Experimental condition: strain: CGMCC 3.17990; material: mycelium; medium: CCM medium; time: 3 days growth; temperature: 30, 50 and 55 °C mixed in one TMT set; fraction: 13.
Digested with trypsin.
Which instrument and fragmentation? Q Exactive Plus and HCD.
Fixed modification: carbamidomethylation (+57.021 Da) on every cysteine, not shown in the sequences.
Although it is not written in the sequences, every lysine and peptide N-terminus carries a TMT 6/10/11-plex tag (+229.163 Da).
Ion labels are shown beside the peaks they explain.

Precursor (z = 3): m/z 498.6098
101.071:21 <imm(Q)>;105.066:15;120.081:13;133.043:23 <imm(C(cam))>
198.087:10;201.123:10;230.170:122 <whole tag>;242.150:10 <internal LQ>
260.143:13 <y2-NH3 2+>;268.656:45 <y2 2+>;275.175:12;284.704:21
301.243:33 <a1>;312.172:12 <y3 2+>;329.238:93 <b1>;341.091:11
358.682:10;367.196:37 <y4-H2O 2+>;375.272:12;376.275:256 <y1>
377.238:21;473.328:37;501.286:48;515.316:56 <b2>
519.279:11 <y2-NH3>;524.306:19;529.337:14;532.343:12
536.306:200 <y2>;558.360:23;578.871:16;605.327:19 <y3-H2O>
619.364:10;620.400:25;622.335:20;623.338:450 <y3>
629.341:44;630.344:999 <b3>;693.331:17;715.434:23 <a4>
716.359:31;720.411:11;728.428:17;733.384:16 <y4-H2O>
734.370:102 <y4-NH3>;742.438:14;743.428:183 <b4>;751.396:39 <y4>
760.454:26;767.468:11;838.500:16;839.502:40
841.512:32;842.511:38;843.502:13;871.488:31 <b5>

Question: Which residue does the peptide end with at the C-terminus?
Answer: Lysine, i.e. K.

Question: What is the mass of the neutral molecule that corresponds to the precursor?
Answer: Take the m/z, subtract 1.00728, multiply what remains by 3, and you get 1492.808 Da.

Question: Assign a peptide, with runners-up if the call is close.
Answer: {"VWDLQSCK": "very high, 99%"}

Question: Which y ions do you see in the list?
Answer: y1, y2, y3 and y4.